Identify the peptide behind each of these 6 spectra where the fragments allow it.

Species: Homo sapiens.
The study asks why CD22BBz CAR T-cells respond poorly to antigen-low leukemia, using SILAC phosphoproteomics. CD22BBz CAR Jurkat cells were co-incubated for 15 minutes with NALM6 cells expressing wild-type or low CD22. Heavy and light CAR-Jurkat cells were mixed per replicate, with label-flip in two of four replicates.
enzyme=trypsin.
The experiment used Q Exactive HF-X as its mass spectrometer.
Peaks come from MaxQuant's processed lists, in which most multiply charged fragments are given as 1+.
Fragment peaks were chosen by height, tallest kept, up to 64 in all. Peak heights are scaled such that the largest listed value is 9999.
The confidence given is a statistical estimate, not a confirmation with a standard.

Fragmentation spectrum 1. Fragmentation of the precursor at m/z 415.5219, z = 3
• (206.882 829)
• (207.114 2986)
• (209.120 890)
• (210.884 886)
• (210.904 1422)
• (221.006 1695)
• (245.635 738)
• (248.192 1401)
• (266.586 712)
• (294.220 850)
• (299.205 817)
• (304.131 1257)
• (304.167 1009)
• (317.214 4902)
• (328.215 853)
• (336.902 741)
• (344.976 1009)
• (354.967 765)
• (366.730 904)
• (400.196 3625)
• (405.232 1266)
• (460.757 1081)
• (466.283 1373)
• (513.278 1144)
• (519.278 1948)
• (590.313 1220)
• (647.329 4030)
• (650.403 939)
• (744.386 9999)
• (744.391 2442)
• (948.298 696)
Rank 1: AYS[+79.9663]VPGAGGHSR[+6.0201]
How sure: highly likely
Lower-ranked matches: none
Precursor mass error: -0.3 ppm
Intensity explained: 42%
Residues whose order the peaks leave open: A1-V4, H10-R12
Peaks accounted for:
• (206.882 829) = ?
• (207.114 2986) = a2
• (209.120 890) = ?
• (210.884 886) = ?
• (210.904 1422) = ?
• (221.006 1695) = ?
• (245.635 738) = ?
• (248.192 1401) = ?
• (266.586 712) = ?
• (294.220 850) = ?
• (299.205 817) = ?
• (304.131 1257) = b3-H3PO4
• (304.167 1009) = ?
• (317.214 4902) = ?
• (328.215 853) = ?
• (336.902 741) = ?
• (344.976 1009) = ?
• (354.967 765) = ?
• (366.730 904) = ?
• (400.196 3625) = ?
• (405.232 1266) = y3
• (460.757 1081) = ?
• (466.283 1373) = ?
• (513.278 1144) = ?
• (519.278 1948) = y5
• (590.313 1220) = y6
• (647.329 4030) = y7
• (650.403 939) = ?
• (744.386 9999) = y8
• (744.391 2442) = ?
• (948.298 696) = ?

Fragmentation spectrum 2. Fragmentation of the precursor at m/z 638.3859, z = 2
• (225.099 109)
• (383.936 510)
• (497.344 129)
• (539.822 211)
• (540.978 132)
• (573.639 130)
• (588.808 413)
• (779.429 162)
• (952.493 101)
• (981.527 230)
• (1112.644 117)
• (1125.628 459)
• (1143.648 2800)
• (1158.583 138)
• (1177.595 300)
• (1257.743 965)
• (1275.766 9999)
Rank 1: R[+6.0201]K[+4.0251]PEEESPR[+6.0201]K[+4.0251]
How sure: more likely than not
Lower-ranked matches: none
Peaks accounted for:
• (225.099 109) = ?
• (383.936 510) = ?
• (497.344 129) = y4
• (539.822 211) = ?
• (540.978 132) = ?
• (573.639 130) = ?
• (588.808 413) = ?
• (779.429 162) = b6
• (952.493 101) = ?
• (981.527 230) = y8
• (1112.644 117) = ?
• (1125.628 459) = b9
• (1143.648 2800) = ?
• (1158.583 138) = ?
• (1177.595 300) = ?
• (1257.743 965) = ?
• (1275.766 9999) = precursor

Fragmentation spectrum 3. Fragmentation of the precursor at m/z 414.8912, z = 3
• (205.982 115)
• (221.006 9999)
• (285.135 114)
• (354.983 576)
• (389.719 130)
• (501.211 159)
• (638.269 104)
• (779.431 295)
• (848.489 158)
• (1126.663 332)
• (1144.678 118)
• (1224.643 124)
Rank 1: none found

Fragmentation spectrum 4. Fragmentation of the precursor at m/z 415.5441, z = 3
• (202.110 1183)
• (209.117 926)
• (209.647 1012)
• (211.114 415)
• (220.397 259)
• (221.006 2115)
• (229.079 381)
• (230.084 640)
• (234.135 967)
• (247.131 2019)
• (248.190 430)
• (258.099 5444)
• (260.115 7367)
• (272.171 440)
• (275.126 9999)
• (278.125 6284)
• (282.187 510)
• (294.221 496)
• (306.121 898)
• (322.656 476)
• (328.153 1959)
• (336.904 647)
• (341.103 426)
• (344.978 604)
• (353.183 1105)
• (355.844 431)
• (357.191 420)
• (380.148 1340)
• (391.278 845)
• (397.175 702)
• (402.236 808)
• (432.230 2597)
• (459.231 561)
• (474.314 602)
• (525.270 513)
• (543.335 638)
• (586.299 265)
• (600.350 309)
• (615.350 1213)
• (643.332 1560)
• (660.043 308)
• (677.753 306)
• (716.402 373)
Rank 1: R[+6.0201]PGDPGST[+79.9663]PLR[+6.0201]
How sure: less likely
Lower-ranked matches: R[+6.0201]PGDPGS[+79.9663]TPLR[+6.0201] (less likely)
Same sequence; the site is what is uncertain.
Peaks accounted for (best match):
• (202.110 1183) = ?
• (209.117 926) = ?
• (209.647 1012) = ?
• (211.114 415) = ?
• (220.397 259) = ?
• (221.006 2115) = ?
• (229.079 381) = ?
• (230.084 640) = ?
• (234.135 967) = ?
• (247.131 2019) = ?
• (248.190 430) = ?
• (258.099 5444) = ?
• (260.115 7367) = ?
• (272.171 440) = ?
• (275.126 9999) = ?
• (278.125 6284) = ?
• (282.187 510) = ?
• (294.221 496) = y2
• (306.121 898) = ?
• (322.656 476) = ?
• (328.153 1959) = ?
• (336.904 647) = ?
• (341.103 426) = ?
• (344.978 604) = ?
• (353.183 1105) = ?
• (355.844 431) = ?
• (357.191 420) = ?
• (380.148 1340) = ?
• (391.278 845) = y3
• (397.175 702) = ?
• (402.236 808) = ?
• (432.230 2597) = b4
• (459.231 561) = ?
• (474.314 602) = y4-H3PO4
• (525.270 513) = ?
• (543.335 638) = ?
• (586.299 265) = b6
• (600.350 309) = ?
• (615.350 1213) = ?
• (643.332 1560) = ?
• (660.043 308) = ?
• (677.753 306) = ?
• (716.402 373) = ?

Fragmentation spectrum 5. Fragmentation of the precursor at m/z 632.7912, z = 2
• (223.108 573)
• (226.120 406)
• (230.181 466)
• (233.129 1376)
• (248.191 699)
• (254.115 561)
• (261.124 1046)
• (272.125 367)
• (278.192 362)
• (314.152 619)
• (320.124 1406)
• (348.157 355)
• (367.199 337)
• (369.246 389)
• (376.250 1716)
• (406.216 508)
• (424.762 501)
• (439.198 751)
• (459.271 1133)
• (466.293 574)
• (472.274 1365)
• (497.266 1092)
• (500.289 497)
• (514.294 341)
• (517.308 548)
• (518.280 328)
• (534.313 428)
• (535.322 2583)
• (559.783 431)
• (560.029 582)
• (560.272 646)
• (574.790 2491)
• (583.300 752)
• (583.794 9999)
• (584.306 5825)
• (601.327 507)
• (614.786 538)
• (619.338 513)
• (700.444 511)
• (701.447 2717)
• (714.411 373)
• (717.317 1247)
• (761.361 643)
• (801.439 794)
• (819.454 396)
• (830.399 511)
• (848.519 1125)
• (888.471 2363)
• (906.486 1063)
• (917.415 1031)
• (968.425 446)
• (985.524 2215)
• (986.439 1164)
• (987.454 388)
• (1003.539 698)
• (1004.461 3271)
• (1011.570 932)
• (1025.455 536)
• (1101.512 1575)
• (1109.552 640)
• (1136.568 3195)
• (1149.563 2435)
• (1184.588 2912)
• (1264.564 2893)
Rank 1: YPSSISSS[+79.9663]PQK[+4.0251]
How sure: more likely than not
Lower-ranked matches: YPSSIS[+79.9663]SSPQK[+4.0251] (less likely); YPSSISS[+79.9663]SPQK[+4.0251] (less likely)
Same sequence; the site is what is uncertain.
Protein: Ubiquitin-associated protein 2-like (UBAP2L, Q14157)
Protein positions: 602-612
Organism: Homo sapiens
Peaks accounted for (best match):
• (223.108 573) = ?
• (226.120 406) = ?
• (230.181 466) = ?
• (233.129 1376) = a2
• (248.191 699) = ?
• (254.115 561) = internal-PSS-H2O
• (261.124 1046) = b2
• (272.125 367) = internal-PSS
• (278.192 362) = ?
• (314.152 619) = ?
• (320.124 1406) = ?
• (348.157 355) = b3
• (367.199 337) = ?
• (369.246 389) = ?
• (376.250 1716) = y3
• (406.216 508) = ?
• (424.762 501) = ?
• (439.198 751) = ?
• (459.271 1133) = ?
• (466.293 574) = ?
• (472.274 1365) = ?
• (497.266 1092) = ?
• (500.289 497) = ?
• (514.294 341) = ?
• (517.308 548) = ?
• (518.280 328) = ?
• (534.313 428) = ?
• (535.322 2583) = ?
• (559.783 431) = ?
• (560.029 582) = ?
• (560.272 646) = ?
• (574.790 2491) = ?
• (583.300 752) = ?
• (583.794 9999) = ?
• (584.306 5825) = ?
• (601.327 507) = ?
• (614.786 538) = ?
• (619.338 513) = y6-H3PO4
• (700.444 511) = ?
• (701.447 2717) = ?
• (714.411 373) = ?
• (717.317 1247) = y6
• (761.361 643) = ?
• (801.439 794) = ?
• (819.454 396) = y8-H3PO4
• (830.399 511) = y7
• (848.519 1125) = ?
• (888.471 2363) = ?
• (906.486 1063) = y9-H3PO4
• (917.415 1031) = ?
• (968.425 446) = ?
• (985.524 2215) = ?
• (986.439 1164) = y9-H2O
• (987.454 388) = ?
• (1003.539 698) = y10-H3PO4
• (1004.461 3271) = y9
• (1011.570 932) = ?
• (1025.455 536) = ?
• (1101.512 1575) = y10
• (1109.552 640) = ?
• (1136.568 3195) = ?
• (1149.563 2435) = ?
• (1184.588 2912) = ?
• (1264.564 2893) = ?

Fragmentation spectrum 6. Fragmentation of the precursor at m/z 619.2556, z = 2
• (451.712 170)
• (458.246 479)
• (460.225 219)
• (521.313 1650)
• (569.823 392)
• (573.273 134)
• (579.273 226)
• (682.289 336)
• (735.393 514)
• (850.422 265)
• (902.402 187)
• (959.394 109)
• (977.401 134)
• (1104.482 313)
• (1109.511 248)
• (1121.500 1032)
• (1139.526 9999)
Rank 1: GYS[+79.9663]DR[+6.0201]DGYGR[+6.0201]
How sure: highly likely
Lower-ranked matches: none
Precursor mass error: +0.2 ppm
Intensity explained: 13%
Protein: RNA-binding motif protein, X chromosome (RBMX, P38159)
Protein positions: 259-268
Organism: Homo sapiens
Residues whose order the peaks leave open: G1-S3, G7-R10
Peaks accounted for:
• (451.712 170) = ?
• (458.246 479) = y4
• (460.225 219) = y8-H3PO4^2+
• (521.313 1650) = ?
• (569.823 392) = ?
• (573.273 134) = y5
• (579.273 226) = ?
• (682.289 336) = b6-H3PO4
• (735.393 514) = y6
• (850.422 265) = y7
• (902.402 187) = ?
• (959.394 109) = b9-H3PO4
• (977.401 134) = ?
• (1104.482 313) = ?
• (1109.511 248) = ?
• (1121.500 1032) = ?
• (1139.526 9999) = ?